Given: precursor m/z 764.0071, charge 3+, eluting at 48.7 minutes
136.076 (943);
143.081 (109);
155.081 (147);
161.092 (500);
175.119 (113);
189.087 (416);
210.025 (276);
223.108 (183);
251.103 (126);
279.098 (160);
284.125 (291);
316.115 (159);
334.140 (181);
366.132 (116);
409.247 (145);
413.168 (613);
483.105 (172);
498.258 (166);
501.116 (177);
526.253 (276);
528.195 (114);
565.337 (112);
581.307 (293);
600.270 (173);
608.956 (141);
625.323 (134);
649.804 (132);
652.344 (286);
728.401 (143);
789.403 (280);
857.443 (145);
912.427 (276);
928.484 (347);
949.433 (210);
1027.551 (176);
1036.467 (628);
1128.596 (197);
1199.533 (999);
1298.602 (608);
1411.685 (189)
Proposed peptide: TSYDPGEEIVYSC(cam)HAGYVSR
Match confidence: 99%
Intensity explained: 78%
Source protein: Beta-2-glycoprotein 1 (APOH, A0A6J2FP10)
Observed mass: 2288.999 Da
Order not shown by the fragments: T1-S2, Y3-D4, P5-E8, G16-S19
Assignments: [(1199.533, "y10"), (136.076, "immonium Y"), (1036.467, "y9"), (413.168, "int(PGEE)"), (1298.602, "y11"), (161.092, "a2"), (189.087, "b2"), (581.307, "y5"), (284.125, "int(PGE)"), (652.344, "y6"), (789.403, "y7"), (526.253, "int(PGEEI)"), (912.427, "y16^2"), (949.433, "y8"), (1411.685, "y12"), (223.108, "int(SY-CO)"), (334.140, "b3-H2O"), (600.270, "y10^2"), (279.098, "int(YD)"), (316.115, "int(GEE)"), (155.081, "int(PG)"), (625.323, "int(PGEEIV)"), (649.804, "y11^2"), (251.103, "int(SY)"), (366.132, "int(SYD)"), (175.119, "y1")]

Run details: Sampled organism(s): Zalophus californianus. The proteins were cleaved with trypsin. Data were collected on Orbitrap Fusion Lumos.